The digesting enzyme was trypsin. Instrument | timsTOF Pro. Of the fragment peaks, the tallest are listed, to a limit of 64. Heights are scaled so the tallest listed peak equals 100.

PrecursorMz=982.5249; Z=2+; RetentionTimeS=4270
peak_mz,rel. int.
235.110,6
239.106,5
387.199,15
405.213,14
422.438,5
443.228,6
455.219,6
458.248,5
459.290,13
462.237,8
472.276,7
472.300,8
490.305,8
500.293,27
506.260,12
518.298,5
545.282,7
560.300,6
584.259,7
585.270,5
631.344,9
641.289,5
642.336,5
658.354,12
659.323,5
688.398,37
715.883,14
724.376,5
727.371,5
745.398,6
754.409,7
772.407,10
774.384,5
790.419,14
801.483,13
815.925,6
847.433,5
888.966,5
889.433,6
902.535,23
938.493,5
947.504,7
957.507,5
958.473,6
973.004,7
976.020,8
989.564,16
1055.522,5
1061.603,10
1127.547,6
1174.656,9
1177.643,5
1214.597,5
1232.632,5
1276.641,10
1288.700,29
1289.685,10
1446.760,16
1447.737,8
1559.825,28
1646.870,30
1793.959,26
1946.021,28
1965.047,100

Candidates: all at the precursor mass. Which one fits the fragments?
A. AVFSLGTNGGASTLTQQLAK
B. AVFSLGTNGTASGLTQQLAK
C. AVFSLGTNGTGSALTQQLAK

It is A, AVFSLGTNGGASTLTQQLAK. The b and y ion matches total 16 for A, 14 for B and 14 for C.

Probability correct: 0.99
Peak labels: 235.110 int FS, 387.199 b4-H2O, 405.213 b4, 459.290 y4, 490.305 a5, 500.293 b5-H2O, 518.298 b5, 658.354 b7-H2O, 688.398 y6, 772.407 b8-H2O, 790.419 b8, 801.483 y7, 847.433 b9, 888.966 y18-NH3(2+), 902.535 y8, 938.493 y19-NH3(2+), 958.473 b11-NH3, 989.564 y9, 1174.656 y12, 1276.641 b14, 1288.700 y13, 1446.760 y15, 1559.825 y16, 1646.870 y17, 1793.959 y18